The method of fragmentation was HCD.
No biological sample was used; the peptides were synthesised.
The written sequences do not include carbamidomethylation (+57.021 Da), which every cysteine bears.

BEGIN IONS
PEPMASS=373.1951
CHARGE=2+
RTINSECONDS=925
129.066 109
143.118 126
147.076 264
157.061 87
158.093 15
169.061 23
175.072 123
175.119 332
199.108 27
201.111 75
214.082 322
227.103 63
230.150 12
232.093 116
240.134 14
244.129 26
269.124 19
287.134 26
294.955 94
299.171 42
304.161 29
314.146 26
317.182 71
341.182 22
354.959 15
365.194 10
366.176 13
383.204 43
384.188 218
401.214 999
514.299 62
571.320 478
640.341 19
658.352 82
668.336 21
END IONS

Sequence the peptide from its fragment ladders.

The precursor at m/z 373.1951, charge 2+, has a neutral mass of 744.376 Da.

For the y series, read from the C-terminus and start from water plus a proton (19.018):
y1 175.119: +156.101 = R
y2 304.161: +129.042 = E
y3 401.214: +97.053 = P
y4 514.299: +113.085 = L/I
y5 571.320: +57.021 = G
y6 658.352: +87.032 = S
Mass difference, last y ion to MH+: 87.03 = S

Reading the b ions from the N-terminus, with a proton (1.007) as the start:
b2 175.072: +174.065 = perhaps S + S
b3 232.093: +57.021 = G

SSGIPER is the matched peptide, and its calculated mass is 744.377 Da. These steps cannot tell L from I.

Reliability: 99%
Annotation:
175.119,y1
304.161,y2
401.214,y3
514.299,y4
571.320,y5
658.352,y6
175.072,b2
232.093,b3
158.093,y1-17
287.134,y2-17
383.204,y3-18
384.188,y3-17
640.341,y6-18
157.061,b2-18
214.082,b3-18
147.076,a2
199.108,int(PE-28)
227.103,int(PE)